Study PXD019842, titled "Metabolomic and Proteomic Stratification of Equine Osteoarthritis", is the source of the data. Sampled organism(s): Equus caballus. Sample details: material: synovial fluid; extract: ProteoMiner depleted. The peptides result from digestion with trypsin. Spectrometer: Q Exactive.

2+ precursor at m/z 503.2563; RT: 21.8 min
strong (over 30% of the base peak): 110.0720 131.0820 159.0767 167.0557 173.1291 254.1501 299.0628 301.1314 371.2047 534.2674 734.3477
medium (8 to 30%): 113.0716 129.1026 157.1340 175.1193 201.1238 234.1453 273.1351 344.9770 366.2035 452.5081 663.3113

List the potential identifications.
{"KVDEDFPR": "high, 95%"}

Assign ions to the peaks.
175.1193 y1 | 534.2674 y4 | 663.3113 y5 | 734.3477 b6

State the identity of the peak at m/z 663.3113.
Identity of m/z 663.3113: y5 - the last 5 residues (EDFPR), charge 1+.